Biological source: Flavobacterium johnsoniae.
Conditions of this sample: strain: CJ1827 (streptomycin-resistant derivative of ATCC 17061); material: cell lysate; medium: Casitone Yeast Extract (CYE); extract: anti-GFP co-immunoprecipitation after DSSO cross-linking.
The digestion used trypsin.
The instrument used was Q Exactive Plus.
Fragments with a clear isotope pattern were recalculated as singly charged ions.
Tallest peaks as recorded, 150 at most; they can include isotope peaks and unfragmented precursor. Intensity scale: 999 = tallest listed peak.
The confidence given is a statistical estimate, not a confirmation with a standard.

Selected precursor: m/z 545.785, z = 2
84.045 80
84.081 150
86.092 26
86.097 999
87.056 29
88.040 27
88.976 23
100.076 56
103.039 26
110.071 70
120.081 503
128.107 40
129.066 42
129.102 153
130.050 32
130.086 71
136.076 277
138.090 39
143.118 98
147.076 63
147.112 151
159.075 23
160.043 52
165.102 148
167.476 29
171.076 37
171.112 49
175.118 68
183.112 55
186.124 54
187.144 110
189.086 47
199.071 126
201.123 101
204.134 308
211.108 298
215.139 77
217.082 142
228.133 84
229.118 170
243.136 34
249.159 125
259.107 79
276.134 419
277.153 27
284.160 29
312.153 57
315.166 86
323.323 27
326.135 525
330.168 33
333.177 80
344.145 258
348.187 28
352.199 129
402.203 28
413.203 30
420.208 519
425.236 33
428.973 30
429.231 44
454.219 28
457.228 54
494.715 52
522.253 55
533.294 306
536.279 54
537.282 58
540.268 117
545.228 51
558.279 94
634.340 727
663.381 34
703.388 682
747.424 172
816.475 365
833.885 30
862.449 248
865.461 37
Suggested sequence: (fo)-VTDLTLSEGK (probable); else VT(fo)DLTLSEGK (outside chance)
Modified residues: formylation on the N-terminus | Chemical formula: C46H79N11O19 | Intensity explained: 60% | Organism: Flavobacterium johnsoniae | Measured neutral mass: 1089.555 Da | Residues whose order the peaks leave open: V1-T2
Fragment matches under the best match: 84.045 = immonium E-H2O, 84.081 = immonium K-NH3, 86.097 = immonium L/I, 88.040 = immonium D, 100.076 = a1, 129.102 = y1-H2O, 130.086 = y1-NH3, 147.112 = y1, 186.124 = y2-H2O, 187.144 = int. LT-CO, 189.086 = int. TD-CO, 199.071 = int. TD-H2O, 201.123 = a2, 204.134 = y2, 211.108 = b2-H2O, 215.139 = int. LT, 217.082 = int. TD, 229.118 = b2, 312.153 = int. TDL-H2O, 315.166 = y3-H2O, 326.135 = b3-H2O, 330.168 = int. TDL, 333.177 = y3, 344.145 = b3, 420.208 = y4, 429.231 = a4, 457.228 = b4, 533.294 = y5, 540.268 = b5-H2O, 558.279 = b5, 634.340 = y6, 747.424 = y7, 862.449 = y8